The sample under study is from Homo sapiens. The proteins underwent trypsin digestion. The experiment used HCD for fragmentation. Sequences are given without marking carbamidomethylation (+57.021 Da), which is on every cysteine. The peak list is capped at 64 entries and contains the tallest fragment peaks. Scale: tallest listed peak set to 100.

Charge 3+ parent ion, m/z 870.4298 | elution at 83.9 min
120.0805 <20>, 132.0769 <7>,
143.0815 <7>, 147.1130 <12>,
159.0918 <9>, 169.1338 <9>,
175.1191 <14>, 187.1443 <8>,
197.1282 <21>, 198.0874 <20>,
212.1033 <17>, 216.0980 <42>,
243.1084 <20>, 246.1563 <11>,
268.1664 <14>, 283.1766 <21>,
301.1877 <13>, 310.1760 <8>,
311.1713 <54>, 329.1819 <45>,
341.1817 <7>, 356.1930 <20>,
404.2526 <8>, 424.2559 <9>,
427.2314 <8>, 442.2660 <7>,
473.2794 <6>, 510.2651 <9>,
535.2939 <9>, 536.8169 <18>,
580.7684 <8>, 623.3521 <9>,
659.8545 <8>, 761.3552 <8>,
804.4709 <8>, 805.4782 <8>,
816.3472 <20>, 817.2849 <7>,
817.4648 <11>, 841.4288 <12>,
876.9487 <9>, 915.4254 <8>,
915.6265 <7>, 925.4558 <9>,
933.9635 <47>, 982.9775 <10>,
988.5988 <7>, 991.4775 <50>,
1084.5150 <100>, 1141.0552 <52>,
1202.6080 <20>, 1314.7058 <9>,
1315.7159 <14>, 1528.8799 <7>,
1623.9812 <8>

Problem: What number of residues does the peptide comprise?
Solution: Number of residues: 22.

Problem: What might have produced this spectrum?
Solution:
  [Carbamyl]-ATILWDNAFSEMDRVPFVVAER: 99%

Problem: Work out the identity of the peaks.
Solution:
m/z 120.0805: imm F
m/z 159.0918: imm W
m/z 169.1338: int. VP-CO
m/z 175.1191: y(1)+
m/z 197.1282: int. VP
m/z 198.0874: b(2)-H2O+
m/z 216.0980: b(2)+
m/z 301.1877: a(3)+
m/z 311.1713: b(3)-H2O+
m/z 329.1819: b(3)+
m/z 424.2559: b(4)-H2O+
m/z 442.2660: b(4)+
m/z 536.8169: y(9)++
m/z 659.8545: y(11)++
m/z 817.4648: y(7)+
m/z 841.4288: y(14)++
m/z 876.9487: y(15)++
m/z 925.4558: y(16)-NH3++
m/z 933.9635: y(16)++
m/z 991.4775: y(17)++
m/z 1084.5150: y(18)++
m/z 1141.0552: y(19)++

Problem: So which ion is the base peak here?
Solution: Ion: y(18)++. m/z: 1084.5150. Corresponds to the last 18 residues (WDNAFSEMDRVPFVVAER), charge 2+.

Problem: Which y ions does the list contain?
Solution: y1, y7, y9, y11, y14, y15, y16, y17, y18 and y19.

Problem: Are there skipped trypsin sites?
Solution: 1, after R14.